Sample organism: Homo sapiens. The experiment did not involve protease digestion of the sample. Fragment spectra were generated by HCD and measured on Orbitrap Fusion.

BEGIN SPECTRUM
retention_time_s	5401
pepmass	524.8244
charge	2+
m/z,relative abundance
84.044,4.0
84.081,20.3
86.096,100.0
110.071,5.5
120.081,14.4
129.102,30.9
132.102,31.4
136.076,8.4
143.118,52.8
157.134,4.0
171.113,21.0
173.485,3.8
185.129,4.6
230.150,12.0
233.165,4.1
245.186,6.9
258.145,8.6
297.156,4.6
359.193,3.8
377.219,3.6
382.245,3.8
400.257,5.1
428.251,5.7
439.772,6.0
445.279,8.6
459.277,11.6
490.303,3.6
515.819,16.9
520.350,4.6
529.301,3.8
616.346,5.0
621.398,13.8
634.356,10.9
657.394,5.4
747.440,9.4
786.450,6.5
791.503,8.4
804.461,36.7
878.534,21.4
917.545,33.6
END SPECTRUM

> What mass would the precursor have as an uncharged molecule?
1047.634 Da, found by subtracting 1.00728 from the m/z and multiplying the difference by 2.

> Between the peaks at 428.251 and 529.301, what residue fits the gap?
The interval measures 101.050 and matches threonine (T), residue mass 101.048.

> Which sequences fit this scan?
GLSGLTKFIL - very strong, 99%

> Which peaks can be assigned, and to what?
y1+	132.10
y2+	245.19
y4+	520.35
y5+	621.40
y7+	791.50
y8+	878.53
y8++	439.77
b2+	171.11
b3+	258.15
b5+	428.25
b6+	529.30
b7+	657.39
b8+	804.46
b9+	917.55
b9++	459.28
b4-H2O+	297.16
b8-H2O+	786.45
a2+	143.12
a3+	230.15
a5+	400.26
p-H2O++	515.82
internal SGLT	359.19
internal TKF	377.22
internal LTKF	490.30
imm. K-NH3	84.08
imm. L/I	86.10
imm. F	120.08

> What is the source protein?
Interferon alpha-inducible protein 27, mitochondrial (IFI27, P40305), residues 98 to 107.

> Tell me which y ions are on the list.
y1, y2, y4, y5, y7 and y8.